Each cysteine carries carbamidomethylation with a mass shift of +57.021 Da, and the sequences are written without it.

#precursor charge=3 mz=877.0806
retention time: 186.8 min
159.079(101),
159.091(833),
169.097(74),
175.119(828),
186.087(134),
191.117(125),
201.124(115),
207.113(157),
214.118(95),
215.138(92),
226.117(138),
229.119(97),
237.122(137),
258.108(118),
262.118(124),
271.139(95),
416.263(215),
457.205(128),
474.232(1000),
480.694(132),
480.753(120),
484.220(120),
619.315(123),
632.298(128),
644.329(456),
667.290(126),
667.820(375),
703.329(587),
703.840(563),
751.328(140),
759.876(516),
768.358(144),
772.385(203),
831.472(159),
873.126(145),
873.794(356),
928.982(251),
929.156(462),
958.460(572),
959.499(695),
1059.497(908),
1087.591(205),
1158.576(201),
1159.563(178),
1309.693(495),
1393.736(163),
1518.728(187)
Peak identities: 159.09 [immonium W]; 175.12 [y1]; 186.09 [int QG]; 201.12 [int VT]; 207.11 [a2]; 214.12 [int NV]; 258.11 [int EQ]; 262.12 [int FN]; 457.21 [y4-NH3]; 474.23 [y4]; 644.33 [y6]; 759.88 [y14²⁺]; 772.39 [y7]; 958.46 [y9]; 1059.50 [y10]; 1158.58 [y11]; 1518.73 [y14]
First choice: SFNGENWLYFNVVTGEQGLPSDR (0.90)
Elemental formula: C118H169N31O38; Mass error: -1.7 ppm; Protein: Inactive transglutaminase fused to 7 transmembrane helices (PA1767, Q9I2X2); Position in protein: 229-251; Protein's organism: Pseudomonas aeruginosa; Observed mass: 2628.220 Da

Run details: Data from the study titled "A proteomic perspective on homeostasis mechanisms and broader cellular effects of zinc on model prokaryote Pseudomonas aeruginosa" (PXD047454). Organism of origin: Pseudomonas aeruginosa PAO1. Experimental condition: material: cells; medium: M9 minimal medium; time: 16 h (mid-log phase). Proteins were subjected to digestion with trypsin. The instrument used was Q Exactive.